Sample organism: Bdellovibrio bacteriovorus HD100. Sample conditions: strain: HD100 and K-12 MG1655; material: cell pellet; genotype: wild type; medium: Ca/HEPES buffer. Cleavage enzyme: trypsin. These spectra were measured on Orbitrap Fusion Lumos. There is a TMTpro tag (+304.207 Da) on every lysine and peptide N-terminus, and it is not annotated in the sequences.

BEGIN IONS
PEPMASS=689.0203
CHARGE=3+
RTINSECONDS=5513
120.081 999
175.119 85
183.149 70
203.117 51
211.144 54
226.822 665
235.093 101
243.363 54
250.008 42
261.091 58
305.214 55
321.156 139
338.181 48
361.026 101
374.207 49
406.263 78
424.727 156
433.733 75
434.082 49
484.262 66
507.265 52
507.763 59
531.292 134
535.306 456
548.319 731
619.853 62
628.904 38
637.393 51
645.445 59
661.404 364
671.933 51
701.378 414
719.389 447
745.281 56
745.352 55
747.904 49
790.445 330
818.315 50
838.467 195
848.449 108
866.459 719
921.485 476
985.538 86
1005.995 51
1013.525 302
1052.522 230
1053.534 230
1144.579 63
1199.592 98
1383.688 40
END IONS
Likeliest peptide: TEPSFFMMELPIYR
ID confidence: 0.99
Calculated mass: 2064.0385 Da; Measured neutral mass: 2064.039 Da
Fragment ions: 175.119 [y1] | 338.181 [y2] | 548.319 [y4] | 661.404 [y5] | 790.445 [y6] | 921.485 [y7] | 1052.522 [y8] | 1199.592 [y9] | 406.263 [b1] | 535.306 [b2] | 719.389 [b4] | 866.459 [b5] | 1013.525 [b6] | 321.156 [y2-NH3] | 531.292 [y4-NH3] | 701.378 [b4-H2O] | 848.449 [b5-H2O] | 838.467 [a5] | 183.149 [int LP-CO] | 211.144 [int LP] | 261.091 [int ME] | 374.207 [int PIY] | 120.081 [imm(F)] | 305.214 [tag ion] | 1053.534 [y8 isotope]